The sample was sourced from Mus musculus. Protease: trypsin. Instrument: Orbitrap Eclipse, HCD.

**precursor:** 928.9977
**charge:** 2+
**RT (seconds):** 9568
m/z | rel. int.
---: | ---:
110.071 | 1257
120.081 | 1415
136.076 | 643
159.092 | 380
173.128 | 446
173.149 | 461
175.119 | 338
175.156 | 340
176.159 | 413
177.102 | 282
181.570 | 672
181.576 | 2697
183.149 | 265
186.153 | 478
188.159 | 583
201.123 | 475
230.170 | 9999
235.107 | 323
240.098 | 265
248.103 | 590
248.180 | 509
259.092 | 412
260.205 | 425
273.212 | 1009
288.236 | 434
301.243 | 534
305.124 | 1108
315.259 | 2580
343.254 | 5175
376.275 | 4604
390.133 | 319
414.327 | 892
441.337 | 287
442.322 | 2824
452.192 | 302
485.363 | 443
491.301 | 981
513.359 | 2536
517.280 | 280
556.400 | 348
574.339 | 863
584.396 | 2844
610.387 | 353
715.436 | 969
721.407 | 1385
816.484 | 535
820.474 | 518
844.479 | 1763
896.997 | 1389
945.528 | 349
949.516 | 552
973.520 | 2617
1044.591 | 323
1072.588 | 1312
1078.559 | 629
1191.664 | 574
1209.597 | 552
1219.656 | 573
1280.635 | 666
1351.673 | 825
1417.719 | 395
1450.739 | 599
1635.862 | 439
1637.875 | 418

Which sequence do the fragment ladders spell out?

Precursor (2+) at m/z 928.9977: neutral mass 1855.981 Da.

b ladder, starting at 1.007 for a proton, read from the N-terminus:
b1 343.254: +342.247 = L/I with the terminal +229.16
b2 442.322: +99.068 = V
b3 513.359: +71.037 = A
b4 584.396: +71.037 = A
b5 715.436: +131.040 = M
b6 844.479: +129.043 = E
b7 973.520: +129.041 = E
b8 1072.588: +99.068 = V
b9 1219.656: +147.068 = F
From the end of the b ladder to the whole peptide (MH+, less water): 619.32 = a stretch of undetermined residues

Putting the steps together: (+229.16)-LVAAMEEVF[gap 619.32]. This is not a full sequence. Any L could be I.

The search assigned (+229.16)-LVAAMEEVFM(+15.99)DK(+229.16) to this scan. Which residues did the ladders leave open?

- M(+15.99)DK(+229.16): calculated 619.320, observed 619.32
The whole peptide comes to 1855.983 Da, against 1855.981 measured.

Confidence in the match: almost certain, 99%
Fragment matches: [(230.170, "whole tag"), (343.254, "b1"), (376.275, "y1"), (584.396, "b4"), (442.322, "b2"), (973.520, "b7"), (315.259, "a1"), (513.359, "b3"), (844.479, "b6"), (120.081, "immonium F"), (896.997, "precursor-CH4SO(2+)"), (721.407, "y4-CH4SO"), (1072.588, "b8"), (491.301, "y2"), (715.436, "b5"), (414.327, "a2"), (574.339, "y3-CH4SO"), (1351.673, "y10-CH4SO"), (1280.635, "y9-CH4SO"), (1078.559, "y7-CH4SO"), (1450.739, "y11-CH4SO"), (1191.664, "a9"), (1219.656, "b9"), (949.516, "y6-CH4SO"), (1209.597, "y8-CH4SO"), (816.484, "a6"), (820.474, "y5-CH4SO"), (485.363, "a3"), (259.092, "int EE"), (1417.719, "b11-CH4SO"), (945.528, "a7"), (556.400, "a4"), (1044.591, "a8"), (390.133, "int MEE")]